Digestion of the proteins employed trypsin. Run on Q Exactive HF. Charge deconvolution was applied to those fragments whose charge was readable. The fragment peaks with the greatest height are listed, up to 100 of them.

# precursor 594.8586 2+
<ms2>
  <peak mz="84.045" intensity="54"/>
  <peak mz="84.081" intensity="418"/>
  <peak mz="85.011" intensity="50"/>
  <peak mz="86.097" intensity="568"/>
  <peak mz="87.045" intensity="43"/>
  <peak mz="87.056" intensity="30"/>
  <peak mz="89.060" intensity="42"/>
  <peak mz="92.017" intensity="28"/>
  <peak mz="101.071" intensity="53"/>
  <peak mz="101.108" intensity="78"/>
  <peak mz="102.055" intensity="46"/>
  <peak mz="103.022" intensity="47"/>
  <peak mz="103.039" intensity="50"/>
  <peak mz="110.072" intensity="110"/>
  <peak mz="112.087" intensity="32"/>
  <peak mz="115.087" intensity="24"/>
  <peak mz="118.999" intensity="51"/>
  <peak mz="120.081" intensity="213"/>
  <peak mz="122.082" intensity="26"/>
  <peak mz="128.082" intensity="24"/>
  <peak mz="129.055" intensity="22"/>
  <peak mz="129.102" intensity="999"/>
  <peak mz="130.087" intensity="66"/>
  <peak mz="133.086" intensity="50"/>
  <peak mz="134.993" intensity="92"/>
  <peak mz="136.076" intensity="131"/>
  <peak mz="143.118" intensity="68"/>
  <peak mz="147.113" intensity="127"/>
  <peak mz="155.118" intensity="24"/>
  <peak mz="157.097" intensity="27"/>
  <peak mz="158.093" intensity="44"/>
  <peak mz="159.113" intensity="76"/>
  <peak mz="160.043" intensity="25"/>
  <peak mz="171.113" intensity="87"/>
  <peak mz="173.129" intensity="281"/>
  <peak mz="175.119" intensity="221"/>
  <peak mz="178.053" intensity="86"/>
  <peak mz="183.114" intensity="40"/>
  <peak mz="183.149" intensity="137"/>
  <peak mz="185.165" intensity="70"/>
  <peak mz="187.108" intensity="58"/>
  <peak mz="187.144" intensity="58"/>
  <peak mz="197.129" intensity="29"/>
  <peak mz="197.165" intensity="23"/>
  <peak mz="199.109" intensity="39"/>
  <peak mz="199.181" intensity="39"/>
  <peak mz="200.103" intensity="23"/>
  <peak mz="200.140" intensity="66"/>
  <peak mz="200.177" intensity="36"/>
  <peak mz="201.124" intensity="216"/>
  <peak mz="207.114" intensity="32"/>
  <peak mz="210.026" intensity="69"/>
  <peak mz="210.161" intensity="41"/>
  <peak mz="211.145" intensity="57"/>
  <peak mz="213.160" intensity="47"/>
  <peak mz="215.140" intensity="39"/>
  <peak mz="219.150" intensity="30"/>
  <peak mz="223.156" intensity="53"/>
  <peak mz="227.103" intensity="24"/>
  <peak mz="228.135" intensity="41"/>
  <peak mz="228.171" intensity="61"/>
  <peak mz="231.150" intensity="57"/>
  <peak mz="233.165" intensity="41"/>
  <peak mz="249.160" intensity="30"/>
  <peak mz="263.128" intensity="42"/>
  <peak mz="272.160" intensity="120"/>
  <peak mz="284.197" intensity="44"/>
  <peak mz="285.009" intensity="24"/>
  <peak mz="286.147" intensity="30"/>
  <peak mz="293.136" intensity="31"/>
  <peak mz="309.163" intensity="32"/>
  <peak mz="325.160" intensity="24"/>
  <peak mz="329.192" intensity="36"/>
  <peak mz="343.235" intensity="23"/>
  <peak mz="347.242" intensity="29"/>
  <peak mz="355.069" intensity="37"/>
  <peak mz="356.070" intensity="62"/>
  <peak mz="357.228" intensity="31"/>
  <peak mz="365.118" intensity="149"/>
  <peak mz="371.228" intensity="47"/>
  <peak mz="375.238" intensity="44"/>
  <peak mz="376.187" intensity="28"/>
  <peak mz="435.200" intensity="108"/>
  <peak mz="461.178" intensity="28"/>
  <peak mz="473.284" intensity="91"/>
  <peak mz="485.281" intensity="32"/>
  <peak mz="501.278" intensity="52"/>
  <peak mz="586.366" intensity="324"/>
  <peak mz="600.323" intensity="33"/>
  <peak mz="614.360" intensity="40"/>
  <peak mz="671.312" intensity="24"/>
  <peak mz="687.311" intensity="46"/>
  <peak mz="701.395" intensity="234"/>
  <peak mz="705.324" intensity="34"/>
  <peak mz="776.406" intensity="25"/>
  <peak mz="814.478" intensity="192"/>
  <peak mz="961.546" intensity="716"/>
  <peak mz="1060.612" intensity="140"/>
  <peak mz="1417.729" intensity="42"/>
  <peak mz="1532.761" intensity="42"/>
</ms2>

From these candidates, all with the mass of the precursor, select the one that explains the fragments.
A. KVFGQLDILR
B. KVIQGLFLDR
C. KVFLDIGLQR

C

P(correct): 0.99
Peak assignments: 84.045 = immonium Q-17, 84.081 = immonium K-17, 86.097 = immonium L/I, 101.071 = immonium Q, 101.108 = a1, 112.087 = immonium R-17, 120.081 = immonium F, 158.093 = y1-17, 175.119 = y1, 200.177 = a2, 210.161 = b2-18, 211.145 = b2-17, 228.171 = b2, 284.197 = int. IGL, 286.147 = y2-17, 347.242 = a3, 357.228 = b3-18, 375.238 = b3, 376.187 = int. FLD, 473.284 = y4, 586.366 = y5, 701.395 = y6, 814.478 = y7, 961.546 = y8, 1060.612 = y9